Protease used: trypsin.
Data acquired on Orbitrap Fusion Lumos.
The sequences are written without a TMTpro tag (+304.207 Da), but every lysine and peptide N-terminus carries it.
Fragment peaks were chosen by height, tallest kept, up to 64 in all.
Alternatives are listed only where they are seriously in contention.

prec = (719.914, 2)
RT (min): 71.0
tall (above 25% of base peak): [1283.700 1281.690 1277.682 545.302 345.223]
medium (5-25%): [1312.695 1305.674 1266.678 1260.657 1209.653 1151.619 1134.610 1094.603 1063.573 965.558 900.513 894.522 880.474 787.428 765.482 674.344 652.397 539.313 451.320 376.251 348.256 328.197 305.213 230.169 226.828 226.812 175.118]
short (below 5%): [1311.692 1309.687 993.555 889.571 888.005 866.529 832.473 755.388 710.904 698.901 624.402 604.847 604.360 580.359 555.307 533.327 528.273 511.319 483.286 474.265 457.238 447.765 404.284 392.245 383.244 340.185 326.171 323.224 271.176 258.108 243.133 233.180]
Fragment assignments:
- 175.118: y1 +R
- 345.223: y3 +GI
- 474.265: y4 +E
- 545.302: y5 +A
- 674.344: y6 +E
- 787.428: y7 +L
- 900.513: y8 +I
- 1063.573: y9 +Y
- 376.251: b1 +A
- 539.313: b2 +Y
- 652.397: b3 +I
- 765.482: b4 +L
- 894.522: b5 +E
- 965.558: b6 +A
- 1094.603: b7 +E
- 1151.619: b8 +G
- 271.176: y2-NH3
- 328.197: y3-NH3
- 457.238: y4-NH3
- 528.273: y5-NH3
- 348.256: a1
- 511.319: a2
- 624.402: a3
- 866.529: a5
- 710.904: parent-H2O++
- 258.108: internal AEG
- 305.213: cleaved tag
Call: AYILEAEGIR
Match confidence: 99%
Alternatives: none close
Modifications: only the fixed ones; Calculated mass: 1437.8152 Da; Neutral mass: 1437.813 Da; Order not shown by the fragments: none